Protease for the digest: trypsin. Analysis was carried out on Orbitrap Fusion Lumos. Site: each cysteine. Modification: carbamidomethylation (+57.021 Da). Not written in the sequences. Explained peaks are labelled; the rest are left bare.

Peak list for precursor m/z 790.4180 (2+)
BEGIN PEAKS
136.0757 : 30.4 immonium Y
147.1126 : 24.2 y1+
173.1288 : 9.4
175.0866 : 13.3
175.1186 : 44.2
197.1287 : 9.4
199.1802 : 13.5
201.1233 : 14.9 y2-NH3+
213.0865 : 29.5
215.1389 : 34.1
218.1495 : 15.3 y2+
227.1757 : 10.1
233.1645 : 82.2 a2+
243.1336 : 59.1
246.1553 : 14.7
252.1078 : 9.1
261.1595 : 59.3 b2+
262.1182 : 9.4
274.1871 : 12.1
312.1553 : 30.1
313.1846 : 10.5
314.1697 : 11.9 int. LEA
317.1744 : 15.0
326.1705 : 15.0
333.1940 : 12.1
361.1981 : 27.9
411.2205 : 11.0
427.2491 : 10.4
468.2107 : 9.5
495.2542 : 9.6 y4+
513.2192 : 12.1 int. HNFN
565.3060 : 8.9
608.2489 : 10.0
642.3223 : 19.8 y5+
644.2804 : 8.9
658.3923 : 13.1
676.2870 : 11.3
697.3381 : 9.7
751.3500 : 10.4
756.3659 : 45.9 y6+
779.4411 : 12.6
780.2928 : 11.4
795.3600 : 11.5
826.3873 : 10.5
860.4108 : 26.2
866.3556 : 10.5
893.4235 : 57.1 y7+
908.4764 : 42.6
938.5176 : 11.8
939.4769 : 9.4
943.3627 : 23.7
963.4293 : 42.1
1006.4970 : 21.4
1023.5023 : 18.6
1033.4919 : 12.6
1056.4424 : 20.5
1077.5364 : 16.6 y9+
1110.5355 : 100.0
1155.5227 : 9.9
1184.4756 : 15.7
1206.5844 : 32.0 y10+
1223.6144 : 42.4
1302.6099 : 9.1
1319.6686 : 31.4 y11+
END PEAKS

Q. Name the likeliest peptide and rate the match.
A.
1. FLLEALHNFNYAK, 0.99